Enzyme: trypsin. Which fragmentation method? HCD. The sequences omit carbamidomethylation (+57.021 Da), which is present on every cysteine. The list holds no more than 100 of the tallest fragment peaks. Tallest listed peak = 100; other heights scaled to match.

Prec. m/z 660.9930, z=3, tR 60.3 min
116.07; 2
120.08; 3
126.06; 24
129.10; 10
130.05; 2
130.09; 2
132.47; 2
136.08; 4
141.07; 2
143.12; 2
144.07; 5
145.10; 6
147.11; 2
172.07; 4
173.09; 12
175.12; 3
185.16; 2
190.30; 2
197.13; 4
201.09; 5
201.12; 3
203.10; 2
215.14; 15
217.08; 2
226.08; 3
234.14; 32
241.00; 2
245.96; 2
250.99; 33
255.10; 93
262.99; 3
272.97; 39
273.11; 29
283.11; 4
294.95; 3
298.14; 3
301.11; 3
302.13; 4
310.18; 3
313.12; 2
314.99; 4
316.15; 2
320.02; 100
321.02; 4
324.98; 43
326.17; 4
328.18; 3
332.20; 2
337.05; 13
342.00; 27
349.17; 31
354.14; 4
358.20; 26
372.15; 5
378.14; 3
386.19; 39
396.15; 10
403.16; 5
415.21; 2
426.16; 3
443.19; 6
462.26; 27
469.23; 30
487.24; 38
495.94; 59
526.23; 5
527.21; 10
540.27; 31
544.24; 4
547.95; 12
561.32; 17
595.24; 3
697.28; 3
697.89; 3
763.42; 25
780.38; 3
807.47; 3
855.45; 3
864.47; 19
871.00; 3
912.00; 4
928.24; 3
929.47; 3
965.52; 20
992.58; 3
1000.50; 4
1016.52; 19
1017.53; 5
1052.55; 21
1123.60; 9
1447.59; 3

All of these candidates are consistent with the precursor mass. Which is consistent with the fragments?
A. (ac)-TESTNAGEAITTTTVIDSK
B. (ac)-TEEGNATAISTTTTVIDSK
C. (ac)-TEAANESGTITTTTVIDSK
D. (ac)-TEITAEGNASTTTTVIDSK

D.

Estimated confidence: 99%
Peak labels: 116.07 = a1, 129.10 = y1-18, 130.09 = y1-17, 144.07 = b1, 145.10 = TA-28 internal, 147.11 = y1, 172.07 = GN internal, 173.09 = TA internal, 197.13 = IT-18 internal, 201.09 = AE internal, 201.12 = TV internal, 203.10 = TT internal, 215.14 = IT internal, 234.14 = y2, 255.10 = b2-18, 273.11 = b2, 283.11 = EGN-18 internal, 298.14 = IDS-18 internal, 301.11 = EGN internal, 302.13 = TAE internal, 316.15 = IDS internal, 349.17 = y3, 358.20 = a3, 372.15 = AEGN internal, 386.19 = b3, 462.26 = y4, 469.23 = b4-18, 487.24 = b4, 540.27 = b5-18, 561.32 = y5, 763.42 = y7, 864.47 = y8, 965.52 = y9, 1052.55 = y10